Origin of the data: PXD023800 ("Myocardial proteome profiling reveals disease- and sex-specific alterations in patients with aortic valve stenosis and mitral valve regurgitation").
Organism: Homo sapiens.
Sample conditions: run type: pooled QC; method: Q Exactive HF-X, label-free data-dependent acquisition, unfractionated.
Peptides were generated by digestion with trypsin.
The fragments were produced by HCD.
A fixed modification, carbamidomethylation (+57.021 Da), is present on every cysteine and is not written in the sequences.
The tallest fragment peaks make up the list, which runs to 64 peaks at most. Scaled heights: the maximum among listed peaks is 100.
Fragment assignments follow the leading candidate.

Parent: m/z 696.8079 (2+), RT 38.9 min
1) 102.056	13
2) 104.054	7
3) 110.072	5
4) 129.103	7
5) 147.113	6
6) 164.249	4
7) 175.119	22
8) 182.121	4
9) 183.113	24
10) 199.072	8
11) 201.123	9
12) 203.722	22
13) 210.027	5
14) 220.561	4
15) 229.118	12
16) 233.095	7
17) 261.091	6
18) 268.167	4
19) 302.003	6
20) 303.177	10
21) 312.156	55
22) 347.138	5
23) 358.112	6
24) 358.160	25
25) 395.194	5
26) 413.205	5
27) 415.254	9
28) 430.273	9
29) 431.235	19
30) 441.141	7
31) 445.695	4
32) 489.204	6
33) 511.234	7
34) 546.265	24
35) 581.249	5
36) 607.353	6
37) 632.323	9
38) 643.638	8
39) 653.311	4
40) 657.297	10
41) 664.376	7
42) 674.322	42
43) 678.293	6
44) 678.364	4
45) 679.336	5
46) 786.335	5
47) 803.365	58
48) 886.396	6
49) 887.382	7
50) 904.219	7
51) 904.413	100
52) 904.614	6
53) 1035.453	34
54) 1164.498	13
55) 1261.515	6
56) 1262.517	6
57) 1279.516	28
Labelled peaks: 175.119 -> y1, 303.177 -> y2, 431.235 -> y3, 546.265 -> y4, 674.322 -> y5, 803.365 -> y6, 904.413 -> y7, 1035.453 -> y8, 1164.498 -> y9, 1279.516 -> y10, 229.118 -> b2, 358.160 -> b3, 489.204 -> b4, 657.297 -> y5-NH3, 786.335 -> y6-NH3, 886.396 -> y7-H2O, 887.382 -> y7-NH3, 1261.515 -> y10-H2O, 201.123 -> a2, 233.095 -> MT internal, 261.091 -> EM internal, 102.056 -> Imm-E, 104.054 -> Imm-M, 1262.517 -> y10-H2O M+1
Peptide call: LS(fo)EMTEQDQQR (0.55); alternatively (fo)-LSEMTEQDQQR (0.30)
These differ only in where the modification sits.
Species: Homo sapiens | Measured neutral mass: 1391.601 Da